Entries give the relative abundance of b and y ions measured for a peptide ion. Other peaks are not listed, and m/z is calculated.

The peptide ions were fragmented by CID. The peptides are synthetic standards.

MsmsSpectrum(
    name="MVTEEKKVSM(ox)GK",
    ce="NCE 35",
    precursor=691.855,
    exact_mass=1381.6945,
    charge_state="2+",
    msms=[(204.134, 4, "y2"), (231.116, 13, "b2"), (332.164, 10, "b3"), (351.170, 6, "y3"), (397.234, 1, "y7++"), (438.202, 30, "y4"), (461.206, 14, "b4"), (461.755, 14, "y8++"), (473.257, 16, "b8++"), (526.276, 3, "y9++"), (537.270, 35, "y5"), (576.800, 100, "y10++"), (590.249, 34, "b5"), (590.291, 34, "b10++"), (618.802, 5, "b11++"), (626.334, 22, "y11++"), (665.365, 53, "y6"), (718.344, 11, "b6"), (793.460, 33, "y7"), (846.439, 22, "b7"), (922.503, 36, "y8"), (945.507, 38, "b8"), (1032.539, 14, "b9"), (1051.545, 12, "y9"), (1152.593, 25, "y10"), (1179.575, 9, "b10"), (1236.596, 4, "b11"), (1251.661, 1, "y11")]
)

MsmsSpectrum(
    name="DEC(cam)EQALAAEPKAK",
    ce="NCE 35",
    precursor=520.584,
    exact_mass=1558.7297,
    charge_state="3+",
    msms=[(147.113, 1, "y1"), (218.150, 5, "y2"), (222.152, 1, "y4++"), (245.077, 8, "b2"), (286.674, 1, "y5++"), (322.192, 1, "y6++"), (346.245, 1, "y3"), (357.711, 3, "y7++"), (405.107, 3, "b3"), (414.253, 2, "y8++"), (443.298, 5, "y4"), (449.771, 3, "y9++"), (534.150, 1, "b4"), (572.340, 2, "y5"), (578.322, 15, "y11++"), (643.377, 4, "y6"), (658.337, 100, "y12++"), (662.209, 1, "b5"), (671.801, 1, "b12++"), (707.319, 2, "b13++"), (714.414, 5, "y7"), (722.859, 1, "y13++"), (733.246, 3, "b6"), (827.499, 1, "y8"), (846.330, 1, "b7"), (898.536, 1, "y9"), (917.367, 1, "b8"), (988.404, 1, "b9"), (1026.594, 1, "y10"), (1117.447, 1, "b10"), (1214.499, 1, "b11")]
)

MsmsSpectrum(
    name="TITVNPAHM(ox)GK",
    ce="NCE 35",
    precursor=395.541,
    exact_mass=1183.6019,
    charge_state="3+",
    msms=[(147.113, 1, "y1"), (176.088, 1, "y3++"), (204.134, 1, "y2"), (215.139, 10, "b2"), (244.618, 1, "y4++"), (280.136, 1, "y5++"), (316.187, 1, "b3"), (328.663, 1, "y6++"), (351.170, 1, "y3"), (385.684, 3, "y7++"), (415.255, 1, "b4"), (417.727, 1, "b8++"), (435.219, 2, "y8++"), (485.742, 100, "y9++"), (488.229, 1, "y4"), (491.245, 1, "b9++"), (519.755, 1, "b10++"), (529.298, 1, "b5"), (542.284, 1, "y10++"), (626.351, 1, "b6"), (656.318, 1, "y6"), (697.388, 1, "b7"), (770.361, 1, "y7"), (869.430, 1, "y8")]
)

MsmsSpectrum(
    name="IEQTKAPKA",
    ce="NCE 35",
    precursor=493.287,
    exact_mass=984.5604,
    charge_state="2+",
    msms=[(193.624, 1, "y4++"), (218.150, 15, "y2"), (243.134, 81, "b2"), (308.195, 1, "y6++"), (315.203, 50, "y3"), (371.193, 30, "b3"), (372.224, 51, "y7++"), (384.716, 6, "b7++"), (386.240, 46, "y4"), (436.745, 54, "y8++"), (448.764, 60, "b8++"), (472.240, 21, "b4"), (514.335, 23, "y5"), (600.335, 14, "b5"), (615.382, 60, "y6"), (671.372, 51, "b6"), (743.441, 100, "y7"), (768.425, 7, "b7"), (872.484, 14, "y8"), (896.520, 1, "b8")]
)